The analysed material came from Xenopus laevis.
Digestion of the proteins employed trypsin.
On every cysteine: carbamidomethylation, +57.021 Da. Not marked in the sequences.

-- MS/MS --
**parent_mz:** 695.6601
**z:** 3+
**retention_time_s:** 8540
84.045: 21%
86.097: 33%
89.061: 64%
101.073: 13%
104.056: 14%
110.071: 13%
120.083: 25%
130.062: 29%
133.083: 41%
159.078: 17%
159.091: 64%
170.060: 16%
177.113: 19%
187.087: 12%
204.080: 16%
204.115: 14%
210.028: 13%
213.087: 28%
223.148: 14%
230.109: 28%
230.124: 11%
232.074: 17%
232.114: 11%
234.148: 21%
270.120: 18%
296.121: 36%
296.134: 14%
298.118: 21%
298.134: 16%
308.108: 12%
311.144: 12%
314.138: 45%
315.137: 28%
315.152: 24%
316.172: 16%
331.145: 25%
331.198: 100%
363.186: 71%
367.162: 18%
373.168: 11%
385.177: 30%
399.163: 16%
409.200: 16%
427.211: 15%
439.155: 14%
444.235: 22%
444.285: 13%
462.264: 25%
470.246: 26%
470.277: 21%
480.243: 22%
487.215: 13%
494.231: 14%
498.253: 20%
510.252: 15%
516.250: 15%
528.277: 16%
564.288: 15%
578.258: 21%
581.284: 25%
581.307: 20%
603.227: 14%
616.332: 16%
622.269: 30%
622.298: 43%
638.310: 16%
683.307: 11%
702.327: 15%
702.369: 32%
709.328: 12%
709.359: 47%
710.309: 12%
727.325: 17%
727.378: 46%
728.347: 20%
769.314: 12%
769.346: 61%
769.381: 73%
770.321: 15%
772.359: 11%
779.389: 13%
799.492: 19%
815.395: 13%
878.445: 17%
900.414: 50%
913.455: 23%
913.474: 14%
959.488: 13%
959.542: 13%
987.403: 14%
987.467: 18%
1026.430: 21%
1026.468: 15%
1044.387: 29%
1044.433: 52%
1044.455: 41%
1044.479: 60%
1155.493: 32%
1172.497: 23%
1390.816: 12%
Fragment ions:
  84.045 imm(E-H2O)
  86.097 imm(L/I)
  101.073 imm(Q)
  104.056 imm(M)
  120.083 imm(F)
  159.091 imm(W)
  314.138 internal PDT
  363.186 y3
  367.162 b4-H2O
  385.177 b4
  439.155 internal MFC
  444.235 y4-H2O
  462.264 y4
  480.243 b5-H2O
  494.231 y8 2+
  498.253 b5
  528.277 internal PDTIT
  578.258 y10-NH3 2+
  581.284 b6-H2O
  622.298 y5
  709.359 b7-H2O
  710.309 b7-NH3
  727.378 b7
  769.346 y6
  900.414 y7
  913.455 b8
  987.403 y8
  1026.430 y9-H2O
  1044.455 y9
  1155.493 y10-NH3
  1172.497 y10
Candidates:
1. APDTITQWQGSMFCVSEK (99%)
Calculated mass: 2083.9343 Da; Mass error: +11.6 ppm; Backbone bonds with an ion: 11 of 17; Neutral mass: 2083.958 Da